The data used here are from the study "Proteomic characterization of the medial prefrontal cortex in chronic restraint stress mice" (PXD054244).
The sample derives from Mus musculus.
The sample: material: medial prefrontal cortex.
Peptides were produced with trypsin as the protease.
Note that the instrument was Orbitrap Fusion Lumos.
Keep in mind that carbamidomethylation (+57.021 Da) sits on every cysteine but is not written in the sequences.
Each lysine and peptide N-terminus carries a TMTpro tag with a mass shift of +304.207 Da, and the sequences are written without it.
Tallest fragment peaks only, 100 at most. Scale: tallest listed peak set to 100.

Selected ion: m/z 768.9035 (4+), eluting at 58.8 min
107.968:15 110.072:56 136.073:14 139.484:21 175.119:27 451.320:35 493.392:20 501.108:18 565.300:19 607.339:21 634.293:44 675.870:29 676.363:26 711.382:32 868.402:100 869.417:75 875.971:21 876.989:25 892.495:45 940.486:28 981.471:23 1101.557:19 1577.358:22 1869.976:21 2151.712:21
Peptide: MEIVDHALHALTDEVIIPHSGWER, very likely, 90%
Modifications: only the fixed ones | Calculated monoisotopic mass: 3071.5823 Da | Precursor mass error: +0.8 ppm | Intensity explained: 57% | Bonds covered: 11 of 23 | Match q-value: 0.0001 | Observed mass: 3071.585 Da
Annotation: y1 175.119 | y5 634.293 | y7 868.402 | y8 981.471 | b2 565.300 | b5 892.495 | b8(2+) 607.339 | b9(2+) 675.870 | b10(2+) 711.382 | b13(2+) 875.971 | b14(2+) 940.486 | imm(H) 110.072